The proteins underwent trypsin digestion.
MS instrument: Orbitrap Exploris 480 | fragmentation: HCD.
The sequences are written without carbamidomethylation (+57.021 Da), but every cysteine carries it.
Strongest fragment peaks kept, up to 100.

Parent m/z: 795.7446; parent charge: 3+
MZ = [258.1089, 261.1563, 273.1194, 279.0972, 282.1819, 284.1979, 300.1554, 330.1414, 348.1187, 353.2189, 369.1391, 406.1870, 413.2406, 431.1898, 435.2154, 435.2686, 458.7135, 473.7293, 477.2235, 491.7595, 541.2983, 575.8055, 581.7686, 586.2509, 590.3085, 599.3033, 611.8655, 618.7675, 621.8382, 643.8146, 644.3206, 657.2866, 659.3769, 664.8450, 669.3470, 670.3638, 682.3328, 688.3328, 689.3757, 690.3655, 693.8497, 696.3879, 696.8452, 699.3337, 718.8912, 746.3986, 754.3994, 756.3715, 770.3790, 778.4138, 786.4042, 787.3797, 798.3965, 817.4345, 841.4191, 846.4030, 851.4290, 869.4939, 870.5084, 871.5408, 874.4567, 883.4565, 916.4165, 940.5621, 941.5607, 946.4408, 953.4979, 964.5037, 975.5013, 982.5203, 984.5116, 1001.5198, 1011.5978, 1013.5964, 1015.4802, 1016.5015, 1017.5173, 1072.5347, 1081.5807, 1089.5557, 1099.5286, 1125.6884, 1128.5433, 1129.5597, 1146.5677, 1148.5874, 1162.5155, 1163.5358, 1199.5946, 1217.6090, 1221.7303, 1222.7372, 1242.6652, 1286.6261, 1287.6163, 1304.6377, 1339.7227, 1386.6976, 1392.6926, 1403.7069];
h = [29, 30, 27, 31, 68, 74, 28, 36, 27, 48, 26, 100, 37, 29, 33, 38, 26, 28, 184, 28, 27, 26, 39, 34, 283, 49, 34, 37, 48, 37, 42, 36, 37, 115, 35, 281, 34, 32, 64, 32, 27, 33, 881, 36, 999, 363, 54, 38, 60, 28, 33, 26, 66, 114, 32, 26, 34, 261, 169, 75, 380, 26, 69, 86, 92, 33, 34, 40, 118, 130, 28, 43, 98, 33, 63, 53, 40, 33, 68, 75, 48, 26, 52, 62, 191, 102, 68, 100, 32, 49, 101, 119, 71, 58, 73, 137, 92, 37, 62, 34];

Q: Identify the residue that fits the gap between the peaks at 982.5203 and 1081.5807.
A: For a gap of 99.0604, the match is valine (V), with residue mass 99.0684.

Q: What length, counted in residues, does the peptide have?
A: Residues: 25.

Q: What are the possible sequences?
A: LVAEGEAQALVSAGNTGAGVLACAR (very high, 99%)

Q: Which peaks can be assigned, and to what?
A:
  258.1089 int AEG
  273.1194 int GNT
  284.1979 b3+
  300.1554 int VAE
  330.1414 int SAGN
  406.1870 y3+
  413.2406 b4+
  477.2235 y4+
  590.3085 y5+
  599.3033 b6+
  643.8146 y14-H2O++
  644.3206 y14-H2O++ M+1
  689.3757 y6+
  693.8497 y15-NH3++
  746.3986 y7+
  798.3965 b8+
  817.4345 y8+
  851.4290 b9-H2O+
  874.4567 y9+
  964.5037 b10-H2O+
  975.5013 y10+
  982.5203 b10+
  1081.5807 b11+
  1089.5557 y11+
  1146.5677 y12+
  1199.5946 y13-H2O+
  1217.6090 y13+
  1286.6261 y14-H2O+
  1287.6163 y14-NH3+
  1304.6377 y14+
  1403.7069 y15+

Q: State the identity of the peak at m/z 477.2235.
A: m/z 477.2235, ion y4+, the last 4 residues (ACAR), charge 1+.